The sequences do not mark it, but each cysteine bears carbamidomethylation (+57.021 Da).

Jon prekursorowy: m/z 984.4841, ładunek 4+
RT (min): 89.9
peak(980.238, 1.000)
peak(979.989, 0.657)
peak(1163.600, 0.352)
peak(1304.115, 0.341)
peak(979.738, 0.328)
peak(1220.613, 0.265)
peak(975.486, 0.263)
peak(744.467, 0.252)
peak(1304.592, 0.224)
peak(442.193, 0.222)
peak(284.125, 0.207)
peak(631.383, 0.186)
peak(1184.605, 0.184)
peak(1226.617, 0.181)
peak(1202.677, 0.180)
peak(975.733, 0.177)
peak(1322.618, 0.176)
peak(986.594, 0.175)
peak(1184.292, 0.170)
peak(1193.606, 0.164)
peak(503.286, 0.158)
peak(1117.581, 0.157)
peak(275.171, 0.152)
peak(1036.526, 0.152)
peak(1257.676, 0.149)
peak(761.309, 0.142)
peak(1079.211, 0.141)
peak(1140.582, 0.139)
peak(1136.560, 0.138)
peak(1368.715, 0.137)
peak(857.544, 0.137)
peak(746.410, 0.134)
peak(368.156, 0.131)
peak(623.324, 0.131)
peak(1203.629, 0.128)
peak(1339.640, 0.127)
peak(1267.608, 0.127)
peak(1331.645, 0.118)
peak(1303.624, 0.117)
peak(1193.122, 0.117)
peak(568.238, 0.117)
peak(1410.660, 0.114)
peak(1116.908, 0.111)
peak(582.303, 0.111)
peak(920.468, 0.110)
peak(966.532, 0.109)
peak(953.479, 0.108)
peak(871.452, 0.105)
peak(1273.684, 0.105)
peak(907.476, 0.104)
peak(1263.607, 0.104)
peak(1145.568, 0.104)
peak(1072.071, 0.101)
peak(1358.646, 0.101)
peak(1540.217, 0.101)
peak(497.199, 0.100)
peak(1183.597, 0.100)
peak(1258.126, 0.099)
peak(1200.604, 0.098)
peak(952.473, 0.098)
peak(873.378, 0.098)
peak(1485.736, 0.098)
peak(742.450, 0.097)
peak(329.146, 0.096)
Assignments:
980.238  parent-17^4+
979.989  parent-18^4+
744.467  y6
1304.592  b11-18
631.383  y5
1184.605  y20-18^2+
1226.617  y31^3+
1202.677  y10
1322.618  b22-18^2+
986.594  y8
1193.606  y20^2+
503.286  y4
275.171  y2
1036.526  y26^3+
1136.560  b19-18^2+
857.544  y7
368.156  b3-18
1267.608  b21^2+
1331.645  b22^2+
568.238  b5-18
1410.660  b24^2+
871.452  y15-17^2+
1273.684  y11
1263.607  b32^3+
1145.568  b19^2+
1072.071  y18^2+
1358.646  b23-17^2+
497.199  b4-18
1485.736  y25^2+
329.146  int(QEA)
Matches:
  EQQEAIEHIDEVQNEIDRLN[Deamidated]EQASEEILKVEQK	65%
  EQQEAIEHIDEVQNEIDRLNEQ[Deamidated]ASEEILKVEQK	20%
  EQQEAIEHIDEVQ[Deamidated]NEIDRLNEQASEEILKVEQK	5%
Source protein: Protein SET (SET, Q01105)
Residues: 40-72
Neutral mass: 3933.907 Da

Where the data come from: organism=Homo sapiens. Conditions of this sample: material: lung tissue; clinical group: lung adenocarcinoma tumor; method: nanoLC-MS/MS, Q Exactive Plus, data-dependent, label-free. The enzyme used for digestion was trypsin. Fragmentation method: HCD.